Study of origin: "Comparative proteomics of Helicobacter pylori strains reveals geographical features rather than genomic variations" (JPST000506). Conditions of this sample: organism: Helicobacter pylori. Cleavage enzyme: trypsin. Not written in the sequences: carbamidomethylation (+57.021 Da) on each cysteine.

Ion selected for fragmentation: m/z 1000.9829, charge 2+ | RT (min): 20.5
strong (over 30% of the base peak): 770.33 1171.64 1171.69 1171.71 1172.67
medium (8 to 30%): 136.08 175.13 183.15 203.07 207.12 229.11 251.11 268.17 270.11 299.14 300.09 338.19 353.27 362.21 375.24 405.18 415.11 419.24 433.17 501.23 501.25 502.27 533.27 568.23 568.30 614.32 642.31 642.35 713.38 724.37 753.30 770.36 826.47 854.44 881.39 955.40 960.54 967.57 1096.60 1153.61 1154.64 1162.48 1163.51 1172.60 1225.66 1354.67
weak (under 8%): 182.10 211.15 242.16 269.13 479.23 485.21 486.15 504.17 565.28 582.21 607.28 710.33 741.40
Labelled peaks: b2-NH3 = 269.13; y4 = 362.21; y5 = 419.24; y6 = 533.27; y11-H2O++ = 565.28; a5 = 614.32; b5 = 642.31; b6-NH3 = 724.37; b6 = 741.40; b7 = 854.44; b8 = 967.57; b9 = 1096.60; b10 = 1225.66; b11 = 1354.67
Match: ERLNEVILEEENNGGGTK
P(correct): 90%
Runners-up: none in contention
PTMs: none; Formula: C82H137N25O33; Calculated mass: 1999.9811 Da; Mass error: -14.9 ppm; Backbone bonds with an ion: 10 of 17; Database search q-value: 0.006; Precursor neutral mass: 1999.951 Da